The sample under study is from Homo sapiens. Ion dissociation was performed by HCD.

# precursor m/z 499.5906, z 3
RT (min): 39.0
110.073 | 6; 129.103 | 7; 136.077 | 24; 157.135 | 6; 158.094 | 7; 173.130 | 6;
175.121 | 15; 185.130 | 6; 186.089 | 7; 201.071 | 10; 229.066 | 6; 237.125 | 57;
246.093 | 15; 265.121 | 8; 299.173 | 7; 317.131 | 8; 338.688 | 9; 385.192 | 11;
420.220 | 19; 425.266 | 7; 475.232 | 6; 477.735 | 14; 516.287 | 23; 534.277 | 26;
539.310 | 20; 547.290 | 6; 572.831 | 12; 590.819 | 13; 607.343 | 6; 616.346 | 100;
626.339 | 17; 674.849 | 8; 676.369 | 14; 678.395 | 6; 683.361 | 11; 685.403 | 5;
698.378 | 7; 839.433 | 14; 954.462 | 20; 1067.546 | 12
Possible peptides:
#1 MNALLDYHNHIR [very strong, 99%]
Modified residues: none; Cleavages seen: 10 of 11; From protein: Peptidase inhibitor R3HDML (R3HDML, Q9H3Y0); Species: Homo sapiens; Order not fixed by the main ion series: H10-I11
Annotated peaks: immonium H at 110.073; immonium Y at 136.077; AL-CO internal at 157.135; y1-NH3 at 158.094; y1 at 175.121; AL internal at 185.130; NA internal at 186.089; b2-NH3 at 229.066; b2 at 246.093; NAL internal at 299.173; b3 at 317.131; y5 2+ at 338.688; y6 2+ at 420.220; y3 at 425.266; y7 2+ at 477.735; y8 2+ at 534.277; y4 at 539.310; y9 2+ at 590.819; y10 2+ at 626.339; y11-NH3 2+ at 674.849; y5 at 676.369; y11 2+ at 683.361; y6 at 839.433; y7 at 954.462; y8 at 1067.546